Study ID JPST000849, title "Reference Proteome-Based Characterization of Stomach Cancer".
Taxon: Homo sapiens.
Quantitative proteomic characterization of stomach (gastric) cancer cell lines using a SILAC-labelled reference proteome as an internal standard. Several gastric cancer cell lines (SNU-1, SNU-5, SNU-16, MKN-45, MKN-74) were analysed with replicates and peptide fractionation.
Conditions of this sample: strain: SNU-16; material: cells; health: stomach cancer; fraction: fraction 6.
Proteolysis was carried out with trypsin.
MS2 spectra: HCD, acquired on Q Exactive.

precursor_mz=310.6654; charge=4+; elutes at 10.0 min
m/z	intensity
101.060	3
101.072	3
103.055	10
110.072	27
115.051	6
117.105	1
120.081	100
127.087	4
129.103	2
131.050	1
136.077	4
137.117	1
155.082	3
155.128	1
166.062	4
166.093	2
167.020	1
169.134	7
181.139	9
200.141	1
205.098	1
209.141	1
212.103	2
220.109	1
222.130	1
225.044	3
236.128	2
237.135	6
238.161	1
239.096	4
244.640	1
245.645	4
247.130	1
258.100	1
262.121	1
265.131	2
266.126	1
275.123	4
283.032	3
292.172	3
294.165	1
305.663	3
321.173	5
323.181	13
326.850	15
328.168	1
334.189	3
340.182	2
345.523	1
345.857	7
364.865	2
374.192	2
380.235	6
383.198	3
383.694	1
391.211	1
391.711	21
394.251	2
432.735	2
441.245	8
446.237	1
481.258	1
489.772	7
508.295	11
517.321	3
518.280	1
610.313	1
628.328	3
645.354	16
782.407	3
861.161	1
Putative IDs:
  FGGPVHHQAQR[Label:13C(6)] (90%)
Molecular formula: C48[13C]6H80N20O14 | Theoretical neutral mass: 1238.6364 Da | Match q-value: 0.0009 | Source protein: ELAV-like protein 1 (ELAVL1, Q15717) | Taxon: Homo sapiens
Ion assignments: 181.139 [y1+]; 380.235 [y3+]; 508.295 [y4+]; 645.354 [y5+]; 323.181 [y5++]; 782.407 [y6+]; 391.711 [y6++]; 441.245 [y7++]; 489.772 [y8++]; 326.850 [y8+++]; 518.280 [y9++]; 345.857 [y9+++]; 364.865 [y10+++]; 205.098 [b2+]; 262.121 [b3+]; 292.172 [y2-NH3+]; 628.328 [y5-NH3+]; 383.198 [y6-NH3++]; 432.735 [y7-NH3++]; 481.258 [y8-NH3++]; 115.051 [int(GG)]; 127.087 [int(GP-CO)]; 155.082 [int(GP)]; 209.141 [int(VH-CO)]; 212.103 [int(GGP)]; 237.135 [int(VH)]; 247.130 [int(HH-CO)]; 266.126 [int(HQ)]; 275.123 [int(HH)]; 334.189 [int(PVH)]; 374.192 [int(VHH)]; 391.211 [int(GPVH)]; 101.072 [immonium Q]; 110.072 [immonium H]; 120.081 [immonium F]